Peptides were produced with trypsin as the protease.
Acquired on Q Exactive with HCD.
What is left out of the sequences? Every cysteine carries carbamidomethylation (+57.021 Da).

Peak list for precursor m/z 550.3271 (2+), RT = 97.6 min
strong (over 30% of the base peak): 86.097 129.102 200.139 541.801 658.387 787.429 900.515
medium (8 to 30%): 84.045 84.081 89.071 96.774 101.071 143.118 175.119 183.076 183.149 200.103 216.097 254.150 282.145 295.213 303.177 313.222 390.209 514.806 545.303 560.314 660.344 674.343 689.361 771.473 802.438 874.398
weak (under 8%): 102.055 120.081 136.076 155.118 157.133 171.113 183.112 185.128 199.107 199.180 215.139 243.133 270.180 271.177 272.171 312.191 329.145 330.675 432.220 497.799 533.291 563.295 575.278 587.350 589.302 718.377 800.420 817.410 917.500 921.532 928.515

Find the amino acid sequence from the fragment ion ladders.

Precursor m/z 550.3271, charge 2+, neutral mass 1098.640 Da.

In the y series, reading runs from the C-terminus and begins at water plus a proton (19.018):
y1 175.119: +156.101 = R
y2 303.177: +128.058 = Q
y3 432.220: +129.043 = E
y4 545.303: +113.083 = L/I
y5 658.387: +113.084 = L/I
y6 787.429: +129.042 = E
y7 900.515: +113.086 = L/I
Interval from the last y ion to the full peptide (MH+): 199.13 = tentatively A + K, order unknown

b ions, from the N-terminus, starting at a proton (1.007):
b2 200.139: +199.132 = tentatively A + K, order unknown
b3 313.222: +113.083 = L/I

These steps get as far as <gap 199.132>LELLEQR, leaving the gaps open. Read L as L or I.

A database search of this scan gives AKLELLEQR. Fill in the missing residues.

- AK: calculated 199.132, observed 199.132
The peptide's calculated mass is 1098.640 Da.

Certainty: 99%
Assignments: 84.045 = imm(E-18), 84.081 = imm(K-17), 86.097 = imm(L/I), 101.071 = imm(Q), 102.055 = imm(E), 175.119 = y1, 183.112 = b2-17, 200.139 = b2, 295.213 = b3-18, 303.177 = y2, 313.222 = b3, 432.220 = y3, 514.806 = y8(2+), 545.303 = y4, 658.387 = y5, 787.429 = y6, 900.515 = y7